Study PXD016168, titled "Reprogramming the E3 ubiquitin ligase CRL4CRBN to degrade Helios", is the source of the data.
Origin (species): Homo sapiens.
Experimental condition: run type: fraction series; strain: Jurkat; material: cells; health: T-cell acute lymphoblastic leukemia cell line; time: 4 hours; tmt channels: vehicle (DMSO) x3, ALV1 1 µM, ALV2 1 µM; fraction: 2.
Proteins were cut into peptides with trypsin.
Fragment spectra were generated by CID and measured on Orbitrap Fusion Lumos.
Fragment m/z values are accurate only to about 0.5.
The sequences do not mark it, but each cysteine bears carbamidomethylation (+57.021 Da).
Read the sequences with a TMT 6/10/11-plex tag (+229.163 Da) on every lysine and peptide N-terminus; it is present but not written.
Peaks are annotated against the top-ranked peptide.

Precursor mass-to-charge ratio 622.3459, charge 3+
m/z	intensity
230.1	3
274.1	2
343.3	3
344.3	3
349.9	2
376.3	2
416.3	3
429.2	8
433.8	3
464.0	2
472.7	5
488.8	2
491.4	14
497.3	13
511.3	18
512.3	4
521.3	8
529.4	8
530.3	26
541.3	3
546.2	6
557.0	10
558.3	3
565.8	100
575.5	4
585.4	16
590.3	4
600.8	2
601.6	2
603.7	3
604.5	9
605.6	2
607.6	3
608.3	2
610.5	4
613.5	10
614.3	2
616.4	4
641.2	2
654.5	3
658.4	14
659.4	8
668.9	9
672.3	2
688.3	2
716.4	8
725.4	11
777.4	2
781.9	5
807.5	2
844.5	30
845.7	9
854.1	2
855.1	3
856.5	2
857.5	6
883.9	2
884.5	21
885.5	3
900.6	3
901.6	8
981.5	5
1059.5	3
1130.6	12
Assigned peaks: 416.3 = y3, 529.4 = y4, 658.4 = y5, 844.5 = y6, 981.5 = y7, 491.4 = y7++, 575.5 = y9++, 603.7 = y10++, 654.5 = y11++, 558.3 = b3, 716.4 = b5, 884.5 = b7, 604.5 = b9++, 668.9 = b10++, 725.4 = b11++, 781.9 = b12++, 541.3 = b3-NH3, 433.8 = b7-H2O++, 429.2 = a2, 530.3 = a3, 511.3 = b8++ or y4-H2O, 845.7 = y6 13C, 885.5 = b7 13C
Match: NLTTGPAHWELLQR
Confidence: firm, 99%
Modified residues: only the fixed ones | Formula: C81[13C]4H134N23[15N]O23 | Theoretical neutral mass: 1864.0158 Da | Precursor error: +0.0 ppm | Share of listed intensity explained: 45% | Backbone bonds with an ion: 9 of 13 | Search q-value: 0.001 | Species: Homo sapiens | Precursor neutral mass: 1864.016 Da | Residues the ladder does not order: N1-T3, P6-A7, Q13-R14